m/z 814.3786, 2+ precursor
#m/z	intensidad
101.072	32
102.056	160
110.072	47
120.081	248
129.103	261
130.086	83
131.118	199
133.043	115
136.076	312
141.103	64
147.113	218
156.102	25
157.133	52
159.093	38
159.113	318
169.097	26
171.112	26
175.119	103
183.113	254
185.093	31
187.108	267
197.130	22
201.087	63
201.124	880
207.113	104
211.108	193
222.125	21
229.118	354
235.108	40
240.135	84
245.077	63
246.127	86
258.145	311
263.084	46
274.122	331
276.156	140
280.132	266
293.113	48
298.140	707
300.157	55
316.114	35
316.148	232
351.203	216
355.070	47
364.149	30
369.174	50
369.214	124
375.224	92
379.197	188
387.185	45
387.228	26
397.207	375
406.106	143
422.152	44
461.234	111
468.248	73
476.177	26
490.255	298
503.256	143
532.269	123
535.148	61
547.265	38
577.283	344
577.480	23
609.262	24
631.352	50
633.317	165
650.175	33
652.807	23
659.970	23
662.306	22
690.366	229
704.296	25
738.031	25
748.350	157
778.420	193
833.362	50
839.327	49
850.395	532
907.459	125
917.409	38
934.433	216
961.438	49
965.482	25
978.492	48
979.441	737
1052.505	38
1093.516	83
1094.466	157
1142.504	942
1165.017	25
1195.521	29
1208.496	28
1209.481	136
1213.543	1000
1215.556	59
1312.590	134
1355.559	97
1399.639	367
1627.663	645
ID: EVSVAYEC[Carbamidomethyl]LSDVEK (very strong, 99%)
Modifications: carbamidomethylation on C8
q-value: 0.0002
From protein: Chaperone protein DnaJ, putative (30J2.30, Q585V4)
Taxon: Trypanosoma brucei
Precursor neutral mass: 1626.743 Da
Order not shown by the fragments: E1-V2
Fragment ions:
1213.543 y10
1142.504 y9
201.124 a2
979.441 y8
298.140 b3-18
850.395 y7
397.207 b4-18
1399.639 y12
229.118 b2
577.283 y5
274.122 int(C[Carbamidomethyl]L)
159.113 int(VS-28)
136.076 Imm-Y
258.145 y2-18
490.255 y4
187.108 int(VS)
129.103 y1-18
316.148 b3
690.366 y6
147.113 y1
211.108 b2-18
102.056 a1
276.156 y2
133.043 Imm-C(cam)
207.113 int(AY-28)
375.224 y3
246.127 int(C[Carbamidomethyl]L-28)
130.086 y1-17
468.248 b5-18
833.362 y7-17
961.438 y8-18
293.113 int(YE)
235.108 int(AY)
364.149 int(AYE)
1195.521 y10-18
476.177 int(C[Carbamidomethyl]LSD)
171.112 int(VA)
169.097 int(VS-18)

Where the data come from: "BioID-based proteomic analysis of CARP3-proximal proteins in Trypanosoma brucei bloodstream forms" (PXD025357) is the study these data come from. The biological material was derived from Trypanosoma brucei. Experimental condition: material: cells; time: bloodstream form. Proteins were cut into peptides with trypsin. Recorded on Q Exactive. Fragment peaks have been charge-reduced to 1+ wherever their charge could be determined.